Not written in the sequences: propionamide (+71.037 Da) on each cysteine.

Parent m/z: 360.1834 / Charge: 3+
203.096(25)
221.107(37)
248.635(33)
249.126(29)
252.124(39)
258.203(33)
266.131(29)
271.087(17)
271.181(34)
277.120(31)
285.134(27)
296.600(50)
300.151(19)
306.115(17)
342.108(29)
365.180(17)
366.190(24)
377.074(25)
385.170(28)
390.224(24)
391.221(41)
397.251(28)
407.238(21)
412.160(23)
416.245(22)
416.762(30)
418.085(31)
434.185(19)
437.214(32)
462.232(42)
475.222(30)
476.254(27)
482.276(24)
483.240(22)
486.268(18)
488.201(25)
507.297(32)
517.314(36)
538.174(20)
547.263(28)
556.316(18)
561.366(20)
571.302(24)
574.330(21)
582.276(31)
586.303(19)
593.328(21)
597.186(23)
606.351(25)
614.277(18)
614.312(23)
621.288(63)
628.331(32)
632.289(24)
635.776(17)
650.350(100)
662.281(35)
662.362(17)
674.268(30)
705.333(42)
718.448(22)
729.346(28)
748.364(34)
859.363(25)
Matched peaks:
- y5, 593.328
- y6 +G, 650.350
- b5(2+), 300.151
- y4-H2O, 462.232
- b3-NH3, 412.160
- b5-NH3, 582.276
Candidate peptides:
1. YQHGLEFGK 90%
Modifications: none
Elemental formula: C50H71N13O14
Calculated mass: 1077.5243 Da
Precursor error: +3.7 ppm
Intensity explained: 13%
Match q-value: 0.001
Protein match: N-alpha-acetyltransferase 25, NatB auxiliary subunit (NAA25, Q14CX7)
Protein positions: 446-454
Taxon: Homo sapiens
Order not fixed by the main ion series: Y1-H3, E6-K9

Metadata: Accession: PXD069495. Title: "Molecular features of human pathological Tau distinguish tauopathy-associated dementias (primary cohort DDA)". Species of origin: Homo sapiens. Sample conditions: material: cerebral cortex; clinical group: chronic traumatic encephalopathy; extract: sarkosyl-insoluble fraction. Proteins were subjected to digestion with trypsin. MS instrument: timsTOF Pro.